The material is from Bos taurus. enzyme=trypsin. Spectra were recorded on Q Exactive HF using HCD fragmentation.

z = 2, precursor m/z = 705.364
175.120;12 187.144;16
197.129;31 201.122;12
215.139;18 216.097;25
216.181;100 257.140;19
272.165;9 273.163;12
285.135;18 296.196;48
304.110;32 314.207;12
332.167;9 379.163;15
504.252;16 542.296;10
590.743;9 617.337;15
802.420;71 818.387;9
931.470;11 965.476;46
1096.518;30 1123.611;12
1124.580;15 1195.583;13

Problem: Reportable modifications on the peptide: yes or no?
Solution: No reportable modification.

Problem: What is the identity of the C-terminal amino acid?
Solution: Residue: arginine (R).

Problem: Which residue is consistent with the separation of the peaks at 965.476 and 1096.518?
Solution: It works out to 131.042, which fits methionine (M) (residue mass 131.040).

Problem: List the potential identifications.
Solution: LTVMYGQINGASR
Confidence: 99%

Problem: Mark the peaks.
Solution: y8+ = 802.420; b3-H2O+ = 296.196; y9+ = 965.476; b2-H2O+ = 197.129; y10+ = 1096.518; GAS internal = 216.097; b2+ = 215.139; y5+ = 504.252; a2+ = 187.144; y6+ = 617.337; y11+ = 1195.583; b3+ = 314.207; y1+ = 175.120; TV internal = 201.122